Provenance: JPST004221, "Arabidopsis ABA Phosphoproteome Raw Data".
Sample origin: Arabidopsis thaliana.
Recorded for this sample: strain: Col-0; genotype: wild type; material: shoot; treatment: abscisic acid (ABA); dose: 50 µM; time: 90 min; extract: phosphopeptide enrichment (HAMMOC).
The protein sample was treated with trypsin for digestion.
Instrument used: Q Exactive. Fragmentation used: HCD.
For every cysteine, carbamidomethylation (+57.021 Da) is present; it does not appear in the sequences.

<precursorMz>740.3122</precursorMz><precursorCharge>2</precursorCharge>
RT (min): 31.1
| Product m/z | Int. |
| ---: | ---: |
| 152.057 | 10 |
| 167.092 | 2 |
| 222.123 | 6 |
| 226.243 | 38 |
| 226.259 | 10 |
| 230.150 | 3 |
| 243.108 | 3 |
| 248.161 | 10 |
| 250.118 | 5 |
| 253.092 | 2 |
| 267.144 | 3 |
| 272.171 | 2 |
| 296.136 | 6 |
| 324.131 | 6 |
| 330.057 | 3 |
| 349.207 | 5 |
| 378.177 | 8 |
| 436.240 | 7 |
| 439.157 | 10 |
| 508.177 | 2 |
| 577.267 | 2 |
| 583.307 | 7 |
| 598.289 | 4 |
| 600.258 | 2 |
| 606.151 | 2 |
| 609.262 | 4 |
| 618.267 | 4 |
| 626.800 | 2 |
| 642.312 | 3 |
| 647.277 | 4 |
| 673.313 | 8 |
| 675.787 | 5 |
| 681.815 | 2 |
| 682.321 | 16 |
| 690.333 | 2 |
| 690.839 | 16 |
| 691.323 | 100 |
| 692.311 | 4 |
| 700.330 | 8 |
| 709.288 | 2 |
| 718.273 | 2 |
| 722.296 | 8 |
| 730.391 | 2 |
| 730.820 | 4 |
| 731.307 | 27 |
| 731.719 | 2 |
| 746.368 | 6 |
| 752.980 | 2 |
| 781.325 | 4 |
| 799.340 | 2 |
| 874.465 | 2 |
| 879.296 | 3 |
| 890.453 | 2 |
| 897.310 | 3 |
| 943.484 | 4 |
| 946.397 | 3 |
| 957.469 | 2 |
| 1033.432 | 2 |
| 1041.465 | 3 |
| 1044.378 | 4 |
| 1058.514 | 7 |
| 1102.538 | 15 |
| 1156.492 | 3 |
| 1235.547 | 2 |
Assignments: 248.161 (y2 +TK), 349.207 (y3 +T), 436.240 (y4 +S), 583.307 (y5 +F), 746.368 (y6 +Y), 874.465 (y7 +K), 1041.465 (y8 +S(ph)), 1156.492 (y9 +D), 647.277 (y10^2 +H), 675.787 (y11^2 +G), 324.131 (b3 +(ac)-SGH), 439.157 (b4 +D), 606.151 (b5 +S(ph)), 897.310 (b7 +KY), 1044.378 (b8 +F), 230.150 (y2-18), 943.484 (y8-98), 1058.514 (y9-98), 598.289 (y10-98^2), 626.800 (y11-98^2), 508.177 (b5-98), 799.340 (b7-98), 879.296 (b7-18), 946.397 (b8-98), 1033.432 (b9-98), 618.267 (b11-98^2), 296.136 (a3), 691.323 (precursor-98^2), 731.307 (precursor-18^2), 253.092 (internal HD)
Ranked matches: {"(ac)-SGHDS(ph)KYFSTTK": 0.99}
Mods: acetylation on the N-terminus and phosphorylation on S5 | Chemical formula: C61H91N16O25P | Precursor error: +1.3 ppm | Intensity explained: 55% | Bonds covered: 10 of 11 | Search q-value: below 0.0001 | Precursor neutral mass: 1478.610 Da | Stretches of unproven order: T11-K12